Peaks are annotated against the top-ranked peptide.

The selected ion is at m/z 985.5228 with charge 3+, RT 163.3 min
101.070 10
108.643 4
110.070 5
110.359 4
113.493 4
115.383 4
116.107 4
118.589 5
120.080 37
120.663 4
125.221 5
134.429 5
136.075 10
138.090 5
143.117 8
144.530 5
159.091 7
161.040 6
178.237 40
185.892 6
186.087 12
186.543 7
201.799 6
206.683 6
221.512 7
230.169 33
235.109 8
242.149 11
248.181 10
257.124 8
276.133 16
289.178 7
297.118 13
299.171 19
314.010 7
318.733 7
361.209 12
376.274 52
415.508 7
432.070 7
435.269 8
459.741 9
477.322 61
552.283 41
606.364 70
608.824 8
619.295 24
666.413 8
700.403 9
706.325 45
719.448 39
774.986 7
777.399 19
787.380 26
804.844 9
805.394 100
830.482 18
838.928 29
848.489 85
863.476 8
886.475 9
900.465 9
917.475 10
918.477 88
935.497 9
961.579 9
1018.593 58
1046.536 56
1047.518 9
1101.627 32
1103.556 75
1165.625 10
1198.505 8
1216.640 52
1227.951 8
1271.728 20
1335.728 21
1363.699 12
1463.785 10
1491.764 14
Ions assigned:
376.274,y1 +K(tmt)
477.322,y2 +T
606.364,y3 +E
719.448,y4 +I
848.489,y5 +E
961.579,y6 +I
1018.593,y7 +G
1165.625,y8 +M(ox)
1335.728,y10 +GL
1463.785,y11 +Q
361.209,b1 +(tmt)-M
619.295,b3 +EE
706.325,b4 +S
805.394,b5 +V
918.477,b6 +I
1046.536,b7 +Q
1103.556,b8 +G
1216.640,b9 +L
1363.699,b10 +F
1491.764,b11 +Q
830.482,y5-H2O
1101.627,y8-CH4SO
1271.728,y10-CH4SO
787.380,b5-H2O
900.465,b6-H2O
777.399,a5
186.087,int(QG)
242.149,int(IQ)
257.124,int(QQ)
276.133,int(FQ)
299.171,int(IQG)
101.070,immonium Q
120.080,immonium F
230.169,intact tag
Interpretation: (tmt)-MEESVIQGLFQQGLM(ox)GIEIETK(tmt)
Confidence: almost certain
Formula: C124[13C]8H218N28[15N]2O41S2; Monoisotopic mass: 2953.5546 Da; Error: -2.7 ppm; Intensity explained: 74%

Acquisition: Source organism: Felis catus. The proteins underwent trypsin digestion. Spectrometer: Orbitrap Fusion Lumos.